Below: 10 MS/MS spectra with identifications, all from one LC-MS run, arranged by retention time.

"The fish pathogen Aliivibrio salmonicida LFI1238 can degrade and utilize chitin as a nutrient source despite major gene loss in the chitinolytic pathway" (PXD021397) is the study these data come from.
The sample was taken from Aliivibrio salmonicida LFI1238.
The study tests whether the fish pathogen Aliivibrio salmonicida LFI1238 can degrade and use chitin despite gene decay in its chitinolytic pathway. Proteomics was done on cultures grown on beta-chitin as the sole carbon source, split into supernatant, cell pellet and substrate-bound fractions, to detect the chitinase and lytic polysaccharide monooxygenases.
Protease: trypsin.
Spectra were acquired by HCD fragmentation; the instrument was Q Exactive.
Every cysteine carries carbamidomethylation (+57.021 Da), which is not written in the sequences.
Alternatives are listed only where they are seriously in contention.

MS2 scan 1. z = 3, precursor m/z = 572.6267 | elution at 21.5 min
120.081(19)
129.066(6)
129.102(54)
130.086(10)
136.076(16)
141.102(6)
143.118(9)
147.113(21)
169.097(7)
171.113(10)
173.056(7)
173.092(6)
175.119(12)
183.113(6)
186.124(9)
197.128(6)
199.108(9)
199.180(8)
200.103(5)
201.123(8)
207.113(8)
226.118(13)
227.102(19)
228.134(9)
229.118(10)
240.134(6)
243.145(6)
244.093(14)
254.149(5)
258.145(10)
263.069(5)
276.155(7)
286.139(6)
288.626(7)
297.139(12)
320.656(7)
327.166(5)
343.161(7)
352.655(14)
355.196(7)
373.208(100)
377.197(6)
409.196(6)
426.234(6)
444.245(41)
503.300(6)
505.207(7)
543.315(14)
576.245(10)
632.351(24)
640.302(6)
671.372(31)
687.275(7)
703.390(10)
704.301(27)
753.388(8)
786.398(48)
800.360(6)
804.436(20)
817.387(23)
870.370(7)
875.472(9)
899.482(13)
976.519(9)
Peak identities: 147.113 [y1]; 276.155 [y2]; 373.208 [y3]; 444.245 [y4]; 543.315 [y5]; 671.372 [y7]; 786.398 [y8]; 899.482 [y9]; 243.145 [b2]; 505.207 [b4]; 576.245 [b5]; 288.626 [b5^2]; 704.301 [b6]; 352.655 [b6^2]; 817.387 [b7]; 409.196 [b7^2]; 129.102 [y1-H2O]; 130.086 [y1-NH3]; 258.145 [y2-H2O]; 355.196 [y3-H2O]; 426.234 [y4-H2O]; 226.118 [b2-NH3]; 640.302 [b6-CH4SO]; 687.275 [b6-NH3]; 753.388 [b7-CH4SO]; 800.360 [b7-NH3]; 129.066 [int(GA)]; 141.102 [int(AP-CO)]; 143.118 [int(AV-CO)]; 169.097 [int(AP)]; 171.113 [int(AV)]; 173.056 [int(DG)]; 199.108 [int(PE-CO)]; 200.103 [int(AQ)]; 201.123 [int(LD-CO)]; 227.102 [int(PE)]; 228.134 [int(GAV)]; 229.118 [int(LD)]; 244.093 [int(DGA)]; 263.069 [int(DM(+15.99))]; 286.139 [int(LDG)]; 343.161 [int(DGAV)]
Suggested sequence: NKDM(+15.99)AQLLDGAVAPEK
Confidence: secure
Theoretical neutral mass: 1714.8560 Da; Precursor mass error: +1.3 ppm; Share of listed intensity explained: 75%; Bonds covered: 12 of 15

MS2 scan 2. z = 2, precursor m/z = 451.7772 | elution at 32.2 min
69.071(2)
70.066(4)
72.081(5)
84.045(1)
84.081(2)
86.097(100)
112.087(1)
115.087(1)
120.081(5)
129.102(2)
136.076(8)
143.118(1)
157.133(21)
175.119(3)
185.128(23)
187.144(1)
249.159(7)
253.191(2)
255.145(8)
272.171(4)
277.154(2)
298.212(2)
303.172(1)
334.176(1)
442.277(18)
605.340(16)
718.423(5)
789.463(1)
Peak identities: 175.119 [y1]; 272.171 [y2]; 442.277 [y4]; 605.340 [y5]; 303.172 [y5^2]; 718.423 [y6]; 789.463 [y7]; 185.128 [b2]; 298.212 [b3]; 255.145 [y2-NH3]; 157.133 [a2]; 249.159 [int(IY-CO)]; 277.154 [int(IY)]; 334.176 [int(IYG)]; 70.066 [imm. P]; 86.097 [imm. L/I]; 112.087 [imm. R-NH3]; 136.076 [imm. Y]
Suggested sequence: LAIYGLPR
Confidence: secure
Theoretical neutral mass: 901.5385 Da; Precursor mass error: +1.4 ppm; Share of listed intensity explained: 91%; Bonds covered: 6 of 7

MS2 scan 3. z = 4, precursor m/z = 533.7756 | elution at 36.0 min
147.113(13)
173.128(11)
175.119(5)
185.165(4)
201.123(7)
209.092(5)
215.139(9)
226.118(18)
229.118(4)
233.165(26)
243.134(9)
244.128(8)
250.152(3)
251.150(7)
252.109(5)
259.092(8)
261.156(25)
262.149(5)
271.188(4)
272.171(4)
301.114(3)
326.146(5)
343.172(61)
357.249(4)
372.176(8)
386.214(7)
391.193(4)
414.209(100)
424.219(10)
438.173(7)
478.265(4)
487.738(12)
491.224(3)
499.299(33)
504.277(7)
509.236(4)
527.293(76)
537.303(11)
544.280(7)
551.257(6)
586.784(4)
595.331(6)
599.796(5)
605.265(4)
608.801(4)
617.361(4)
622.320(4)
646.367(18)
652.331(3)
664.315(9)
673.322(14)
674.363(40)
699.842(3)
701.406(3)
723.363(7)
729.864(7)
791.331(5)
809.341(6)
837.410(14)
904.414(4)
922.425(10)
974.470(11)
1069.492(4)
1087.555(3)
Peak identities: 147.113 [y1]; 261.156 [y2]; 424.219 [y3]; 537.303 [y4]; 652.331 [y5]; 723.363 [y6]; 837.410 [y7]; 974.470 [y8]; 487.738 [y8^2]; 1087.555 [y9]; 544.280 [y9^2]; 608.801 [y10^2]; 673.322 [y11^2]; 729.864 [y12^2]; 343.172 [b3]; 414.209 [b4]; 527.293 [b5]; 674.363 [b6]; 244.128 [y2-NH3]; 599.796 [y10-H2O^2]; 664.315 [y11-H2O^2]; 326.146 [b3-NH3]; 386.214 [a4]; 499.299 [a5]; 646.367 [a6]; 201.123 [int(DL-CO)]; 215.139 [int(IE-CO)]; 229.118 [int(DL)]; 243.134 [int(IE)]; 251.150 [int(LH)]; 252.109 [int(HN)]; 259.092 [int(EE)]; 301.114 [int(NAD)]; 372.176 [int(IEE)]; 438.173 [int(HNAD)]; 509.236 [int(EELH)]
Suggested sequence: RADAIFIEELHNADLYNK
Confidence: secure
Theoretical neutral mass: 2131.0698 Da; Precursor mass error: +1.6 ppm; Share of listed intensity explained: 77%; Bonds covered: 15 of 17

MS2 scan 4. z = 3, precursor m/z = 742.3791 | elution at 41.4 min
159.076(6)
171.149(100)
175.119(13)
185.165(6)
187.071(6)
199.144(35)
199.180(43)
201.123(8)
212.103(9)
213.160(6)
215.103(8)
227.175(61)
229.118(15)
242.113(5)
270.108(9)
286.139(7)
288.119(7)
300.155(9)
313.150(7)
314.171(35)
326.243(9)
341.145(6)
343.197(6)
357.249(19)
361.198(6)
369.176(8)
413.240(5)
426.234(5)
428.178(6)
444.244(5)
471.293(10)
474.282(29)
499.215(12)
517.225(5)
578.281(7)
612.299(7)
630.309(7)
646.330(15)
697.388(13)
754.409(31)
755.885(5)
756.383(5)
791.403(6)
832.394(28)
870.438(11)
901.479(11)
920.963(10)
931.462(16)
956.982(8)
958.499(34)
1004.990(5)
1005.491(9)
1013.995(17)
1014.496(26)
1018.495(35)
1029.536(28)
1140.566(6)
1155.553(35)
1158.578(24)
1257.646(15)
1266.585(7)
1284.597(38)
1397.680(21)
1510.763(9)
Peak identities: 175.119 [y1]; 361.198 [y2]; 474.282 [y3]; 646.330 [y5]; 832.394 [y7]; 931.462 [y8]; 1018.495 [y9]; 1155.553 [y10]; 578.281 [y10^2]; 1284.597 [y11]; 1397.680 [y12]; 1510.763 [y13]; 755.885 [y13^2]; 791.403 [y14^2]; 870.438 [y16^2]; 920.963 [y17^2]; 1013.995 [y19^2]; 199.144 [b2]; 314.171 [b3]; 1266.585 [y11-H2O]; 1004.990 [y19-H2O^2]; 171.149 [a2]; 159.076 [int(TG)]; 187.071 [int(DA)]; 201.123 [int(DI-CO)]; 215.103 [int(VD)]; 229.118 [int(DI)]; 270.108 [int(DAT-H2O)]; 286.139 [int(VDA)]; 288.119 [int(DAT)]; 343.197 [int(GTAL)]; 756.383 [y13^2 M+1]; 1005.491 [y19-H2O^2 M+1]; 1014.496 [y19^2 M+1]
Suggested sequence: VVDATGTALIEHSVGEGDIWR
Confidence: secure
Theoretical neutral mass: 2224.1124 Da; Precursor mass error: +1.4 ppm; Share of listed intensity explained: 59%; Bonds covered: 16 of 20
Further peaks fit a co-eluting peptide: LLVEAGFGPENPLK [z=2] - 227.175 [b2]; 326.243 [b3]; 357.249 [y3]; 471.293 [y4]; 697.388 [y6]; 754.409 [y7]; 901.479 [y8]; 958.499 [y9]; 1029.536 [y10]; 1158.578 [y11]; 1257.646 [y12]

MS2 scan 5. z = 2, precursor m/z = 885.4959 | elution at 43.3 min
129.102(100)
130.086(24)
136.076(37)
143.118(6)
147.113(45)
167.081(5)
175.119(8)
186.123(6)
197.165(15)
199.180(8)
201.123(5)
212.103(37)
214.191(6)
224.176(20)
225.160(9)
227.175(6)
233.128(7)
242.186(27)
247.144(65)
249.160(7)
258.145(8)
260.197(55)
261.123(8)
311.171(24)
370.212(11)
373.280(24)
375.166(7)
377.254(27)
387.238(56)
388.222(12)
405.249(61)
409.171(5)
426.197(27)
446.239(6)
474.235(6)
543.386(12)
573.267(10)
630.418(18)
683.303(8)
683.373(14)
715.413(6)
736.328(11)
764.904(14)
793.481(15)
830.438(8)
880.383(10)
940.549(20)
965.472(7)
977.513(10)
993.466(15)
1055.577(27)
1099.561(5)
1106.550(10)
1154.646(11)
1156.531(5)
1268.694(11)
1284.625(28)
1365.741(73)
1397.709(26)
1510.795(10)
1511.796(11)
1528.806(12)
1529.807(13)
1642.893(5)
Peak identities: 147.113 [y1]; 260.197 [y2]; 373.280 [y3]; 543.386 [y5]; 630.418 [y6]; 793.481 [y7]; 940.549 [y8]; 1055.577 [y9]; 1154.646 [y10]; 1268.694 [y11]; 1365.741 [y12]; 683.373 [y12^2]; 1528.806 [y13]; 764.904 [y13^2]; 242.186 [b2]; 405.249 [b3]; 715.413 [b6]; 830.438 [b7]; 977.513 [b8]; 1284.625 [b11]; 1397.709 [b12]; 1510.795 [b13]; 129.102 [y1-H2O]; 130.086 [y1-NH3]; 224.176 [b2-H2O]; 225.160 [b2-NH3]; 387.238 [b3-H2O]; 388.222 [b3-NH3]; 214.191 [a2]; 377.254 [a3]; 199.180 [int(II-CO)]; 212.103 [int(PN)]; 227.175 [int(II)]; 233.128 [int(YP-CO)]; 258.145 [int(SGI)]; 261.123 [int(YP)]; 311.171 [int(PNV)]; 375.166 [int(YPN)]; 426.197 [int(PNVD)]; 474.235 [int(YPNV)]; 573.267 [int(PNVDF)]; 736.328 [int(PNVDFY)]; 136.076 [imm. Y]; 1511.796 [b13 M+1]; 1529.807 [y13 M+1]
Suggested sequence: KLYPNVDFYSGIILK
Confidence: secure
Theoretical neutral mass: 1768.9764 Da; Precursor mass error: +0.5 ppm; Share of listed intensity explained: 83%; Bonds covered: 13 of 14

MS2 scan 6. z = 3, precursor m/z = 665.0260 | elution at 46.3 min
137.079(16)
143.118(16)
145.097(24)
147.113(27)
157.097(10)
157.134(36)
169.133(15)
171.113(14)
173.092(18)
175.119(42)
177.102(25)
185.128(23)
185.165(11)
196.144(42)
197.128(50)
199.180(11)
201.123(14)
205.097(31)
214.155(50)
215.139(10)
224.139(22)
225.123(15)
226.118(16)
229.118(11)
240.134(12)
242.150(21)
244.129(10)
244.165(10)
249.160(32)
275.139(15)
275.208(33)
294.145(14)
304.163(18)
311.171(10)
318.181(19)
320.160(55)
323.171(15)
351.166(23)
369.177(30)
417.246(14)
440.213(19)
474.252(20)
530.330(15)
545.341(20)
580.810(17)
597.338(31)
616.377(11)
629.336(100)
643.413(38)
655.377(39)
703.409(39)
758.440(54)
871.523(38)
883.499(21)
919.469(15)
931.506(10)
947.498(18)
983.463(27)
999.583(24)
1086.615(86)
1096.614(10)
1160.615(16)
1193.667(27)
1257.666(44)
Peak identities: 147.113 [y1]; 275.208 [y2]; 1160.615 [y9]; 580.810 [y9^2]; 1257.666 [y10]; 629.336 [y10^2]; 947.498 [y16^2]; 157.097 [b2]; 320.160 [b3]; 1096.614 [y9-CH4SO]; 1193.667 [y10-CH4SO]; 597.338 [y10-CH4SO^2]
Suggested sequence: VGYIGFVPPQIM(+15.99)VWDKK
Confidence: probable
Theoretical neutral mass: 1992.0543 Da; Precursor mass error: +0.9 ppm; Share of listed intensity explained: 24%; Bonds covered: 7 of 16

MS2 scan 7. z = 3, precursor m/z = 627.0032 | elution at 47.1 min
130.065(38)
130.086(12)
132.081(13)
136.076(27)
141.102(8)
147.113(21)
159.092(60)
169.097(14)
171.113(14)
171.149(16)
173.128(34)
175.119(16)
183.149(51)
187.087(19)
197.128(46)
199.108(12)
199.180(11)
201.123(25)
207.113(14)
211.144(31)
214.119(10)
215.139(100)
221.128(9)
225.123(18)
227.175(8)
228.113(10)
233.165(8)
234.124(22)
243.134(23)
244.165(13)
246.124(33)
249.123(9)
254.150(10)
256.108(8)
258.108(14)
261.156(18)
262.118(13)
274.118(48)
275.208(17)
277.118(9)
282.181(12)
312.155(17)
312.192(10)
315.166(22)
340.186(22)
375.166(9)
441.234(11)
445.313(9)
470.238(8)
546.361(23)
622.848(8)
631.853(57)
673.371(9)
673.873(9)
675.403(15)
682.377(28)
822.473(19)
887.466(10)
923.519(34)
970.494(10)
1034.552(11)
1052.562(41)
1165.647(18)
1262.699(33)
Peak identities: 147.113 [y1]; 275.208 [y2]; 445.313 [y4]; 546.361 [y5]; 675.403 [y6]; 822.473 [y7]; 923.519 [y8]; 1052.562 [y9]; 1165.647 [y10]; 1262.699 [y11]; 631.853 [y11^2]; 682.377 [y12^2]; 243.134 [b2]; 130.086 [y1-NH3]; 1034.552 [y9-H2O]; 622.848 [y11-H2O^2]; 673.371 [y12-H2O^2]; 225.123 [b2-H2O]; 312.155 [b3-H2O]; 215.139 [a2]; 171.113 [int(GL)]; 173.128 [int(LS-CO)]; 183.149 [int(PL-CO)]; 199.108 [int(TP)]; 201.123 [int(LS)]; 211.144 [int(PL)]; 221.128 [int(TF-CO)]; 246.124 [int(SW-CO)]; 249.123 [int(TF)]; 256.108 [int(SW-H2O)]; 274.118 [int(SW)]; 277.118 [int(FE)]; 312.192 [int(TPL)]; 340.186 [int(PLE)]; 375.166 [int(SWT)]; 441.234 [int(TPLE)]; 159.092 [imm. W]; 673.873 [y12-H2O^2 M+1]
Suggested sequence: ELSWTPLETFETGLKK
Confidence: secure
Theoretical neutral mass: 1877.9775 Da; Precursor mass error: +5.5 ppm; Share of listed intensity explained: 69%; Bonds covered: 12 of 15

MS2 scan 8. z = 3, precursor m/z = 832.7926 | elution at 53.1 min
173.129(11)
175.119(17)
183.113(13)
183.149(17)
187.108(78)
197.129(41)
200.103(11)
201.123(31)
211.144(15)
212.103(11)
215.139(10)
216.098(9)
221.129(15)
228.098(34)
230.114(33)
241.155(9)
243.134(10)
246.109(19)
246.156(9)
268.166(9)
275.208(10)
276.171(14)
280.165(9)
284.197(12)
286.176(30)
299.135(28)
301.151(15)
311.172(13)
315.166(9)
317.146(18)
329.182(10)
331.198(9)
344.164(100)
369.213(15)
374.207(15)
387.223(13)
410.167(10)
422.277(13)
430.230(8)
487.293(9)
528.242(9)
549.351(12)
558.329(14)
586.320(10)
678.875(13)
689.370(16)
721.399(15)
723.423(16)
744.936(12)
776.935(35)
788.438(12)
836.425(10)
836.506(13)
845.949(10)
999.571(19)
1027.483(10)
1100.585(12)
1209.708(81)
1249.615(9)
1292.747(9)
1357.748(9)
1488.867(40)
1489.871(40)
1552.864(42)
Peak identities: 275.208 [y2]; 422.277 [y3]; 723.423 [y6]; 836.506 [y7]; 999.571 [y8]; 1209.708 [y10]; 678.875 [y11^2]; 1552.864 [y13]; 776.935 [y13^2]; 187.108 [b2]; 286.176 [b3]; 387.223 [b4]; 586.320 [b6]; 1292.747 [y11-CH4SO]; 1488.867 [y13-CH4SO]; 744.936 [y13-CH4SO^2]; 268.166 [b3-H2O]; 369.213 [b4-H2O]; 558.329 [a6]; 228.098 [int(ASS-H2O)]; 246.109 [int(ASS)]; 301.151 [int(TQA)]; 311.172 [int(VTQ-H2O)]; 317.146 [int(ASSA)]; 329.182 [int(VTQ)]; 344.164 [int(PVM(+15.99))]; 374.207 [int(PLY)]; 487.293 [int(PLYI)]; 689.370 [int(PLYIAM)]; 1489.871 [y13-CH4SO M+1]
Suggested sequence: SVVTQASSAIPVM(+15.99)PLYIAMVFKK
Confidence: secure
Theoretical neutral mass: 2495.3532 Da; Precursor mass error: +1.1 ppm; Share of listed intensity explained: 62%; Bonds covered: 12 of 22

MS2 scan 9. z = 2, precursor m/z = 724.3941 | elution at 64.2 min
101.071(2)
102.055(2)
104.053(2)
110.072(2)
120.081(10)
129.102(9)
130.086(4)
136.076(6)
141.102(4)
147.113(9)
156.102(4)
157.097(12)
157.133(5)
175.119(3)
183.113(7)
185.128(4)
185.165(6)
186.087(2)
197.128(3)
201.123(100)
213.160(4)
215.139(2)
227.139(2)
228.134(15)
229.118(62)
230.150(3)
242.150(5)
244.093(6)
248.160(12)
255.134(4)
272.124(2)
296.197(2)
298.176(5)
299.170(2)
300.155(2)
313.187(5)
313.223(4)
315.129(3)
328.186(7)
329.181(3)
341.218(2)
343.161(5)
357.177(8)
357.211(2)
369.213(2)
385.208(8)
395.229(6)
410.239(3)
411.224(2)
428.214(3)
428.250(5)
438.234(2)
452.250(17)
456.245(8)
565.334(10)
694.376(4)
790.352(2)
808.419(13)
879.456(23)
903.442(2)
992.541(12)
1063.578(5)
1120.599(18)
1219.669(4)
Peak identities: 147.113 [y1]; 248.160 [y2]; 395.229 [y3]; 452.250 [y4]; 565.334 [y5]; 694.376 [y6]; 808.419 [y7]; 879.456 [y8]; 992.541 [y9]; 1063.578 [y10]; 1120.599 [y11]; 1219.669 [y12]; 229.118 [b2]; 328.186 [b3]; 385.208 [b4]; 456.245 [b5]; 129.102 [y1-H2O]; 130.086 [y1-NH3]; 230.150 [y2-H2O]; 438.234 [b5-H2O]; 201.123 [a2]; 357.211 [a4]; 428.250 [a5]; 157.097 [int(VG)]; 157.133 [int(AL-CO)]; 185.128 [int(AL)]; 185.165 [int(IV-CO)]; 186.087 [int(AN)]; 213.160 [int(IV)]; 228.134 [int(VGA)]; 242.150 [int(GAL)]; 244.093 [int(NE)]; 299.170 [int(LAN)]; 300.155 [int(ELG)]; 313.187 [int(GALA)]; 315.129 [int(ANE)]; 341.218 [int(IVGA)]; 357.177 [int(NEL)]; 428.214 [int(LANE)]; 102.055 [imm. E]; 120.081 [imm. F]
Suggested sequence: DIVGALANELGFTK
Confidence: secure
Theoretical neutral mass: 1446.7718 Da; Precursor mass error: +1.2 ppm; Share of listed intensity explained: 86%; Bonds covered: 12 of 13

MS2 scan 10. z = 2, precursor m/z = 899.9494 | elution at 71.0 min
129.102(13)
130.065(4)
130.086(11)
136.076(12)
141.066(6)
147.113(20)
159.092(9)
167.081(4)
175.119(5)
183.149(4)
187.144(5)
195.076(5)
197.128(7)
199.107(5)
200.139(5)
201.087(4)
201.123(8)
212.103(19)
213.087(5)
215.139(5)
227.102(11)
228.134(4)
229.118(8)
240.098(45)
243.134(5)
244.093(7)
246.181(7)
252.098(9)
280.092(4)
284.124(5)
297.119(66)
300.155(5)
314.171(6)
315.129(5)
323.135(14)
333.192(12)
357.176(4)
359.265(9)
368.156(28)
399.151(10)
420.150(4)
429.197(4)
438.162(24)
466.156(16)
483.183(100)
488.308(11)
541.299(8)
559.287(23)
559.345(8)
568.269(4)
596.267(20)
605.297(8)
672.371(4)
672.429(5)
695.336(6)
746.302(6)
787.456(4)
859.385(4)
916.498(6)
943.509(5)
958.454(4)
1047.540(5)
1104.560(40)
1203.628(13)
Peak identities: 147.113 [y1]; 333.192 [y2]; 559.287 [y4]; 672.371 [y5]; 129.102 [y1-H2O]; 130.086 [y1-NH3]; 159.092 [imm. W]
Suggested sequence: QLPEGDSLTWLPEWK
Confidence: probable
Theoretical neutral mass: 1797.8938 Da; Precursor mass error: -5.3 ppm; Share of listed intensity explained: 12%; Bonds covered: 4 of 14